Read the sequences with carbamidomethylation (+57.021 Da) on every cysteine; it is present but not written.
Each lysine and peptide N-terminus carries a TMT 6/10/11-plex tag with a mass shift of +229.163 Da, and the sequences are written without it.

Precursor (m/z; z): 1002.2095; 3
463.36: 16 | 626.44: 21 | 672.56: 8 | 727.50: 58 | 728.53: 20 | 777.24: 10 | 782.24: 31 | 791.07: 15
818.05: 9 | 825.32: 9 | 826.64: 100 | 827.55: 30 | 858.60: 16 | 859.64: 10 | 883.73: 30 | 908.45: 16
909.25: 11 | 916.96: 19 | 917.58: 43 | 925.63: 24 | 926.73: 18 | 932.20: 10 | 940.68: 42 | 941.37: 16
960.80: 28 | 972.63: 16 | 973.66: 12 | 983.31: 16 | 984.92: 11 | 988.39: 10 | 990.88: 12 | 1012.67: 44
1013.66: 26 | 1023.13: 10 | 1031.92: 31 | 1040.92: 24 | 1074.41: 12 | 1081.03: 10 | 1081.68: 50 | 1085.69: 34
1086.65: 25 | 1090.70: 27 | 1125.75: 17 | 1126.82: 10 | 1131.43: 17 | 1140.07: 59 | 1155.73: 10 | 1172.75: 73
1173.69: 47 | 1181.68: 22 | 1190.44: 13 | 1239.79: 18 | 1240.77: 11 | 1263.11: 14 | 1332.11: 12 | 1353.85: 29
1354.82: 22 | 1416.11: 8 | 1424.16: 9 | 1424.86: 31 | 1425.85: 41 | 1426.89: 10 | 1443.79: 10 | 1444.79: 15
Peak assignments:
463.36,y2 +SK
626.44,y3 +Y
727.50,y4 +T
925.63,y6 +VV
1012.67,y7 +S
1125.75,y8 +L
1239.79,y9 +N
1353.85,y10 +N
1424.86,y11 +A
825.32,y13++ +SH
916.96,y15++ +PS
960.80,y16++ +S
1074.41,y18++ +NL
858.60,b6
972.63,b7 +N
1085.69,b8 +L
1172.75,b9 +S
1443.79,b12 +PSS
791.07,b13++ +H
883.73,b15++ +AN
940.68,b16++ +N
1040.92,b18++ +LS
1140.07,b20++ +VV
1190.44,b21++ +T
1155.73,b9-NH3
1425.85,b12-H2O
672.56,b4 or y17-H2O+++
826.64,y5 or b14++
728.53,y4 13C
859.64,b6 13C
926.73,y6 13C
973.66,b7 13C
1013.66,y7 13C
1086.65,b8 13C
1126.82,y8 13C
1173.69,b9 13C
1240.77,y9 13C
1354.82,y10 13C
1426.89,b12-H2O 13C
Possible peptides:
- LSQNSVNLSPSSHANNLSVVTYSK (prob. 99%)
Monoisotopic mass: 3003.6031 Da
Precursor mass error: +1.2 ppm
Share of listed intensity explained: 70%
Bonds covered: 15 of 23
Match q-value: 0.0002
Protein: Protein ILRUN (ILRUN, Q9H6K1)
Organism: Homo sapiens
Order not fixed by the main ion series: L1-V6, P10-S11, S23-K24

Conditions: Derived from Homo sapiens. Experimental condition: run type: fraction series; strain: Jurkat; material: cells; health: T-cell acute lymphoblastic leukemia cell line; time: 4 hours; tmt channels: vehicle (DMSO) x3, ALV1 1 µM, ALV2 1 µM; fraction: 22. Enzyme used for proteolysis: trypsin. For these measurements the instrument was Orbitrap Fusion Lumos and fragmentation was done by CID. Fragment m/z values are accurate only to about 0.5.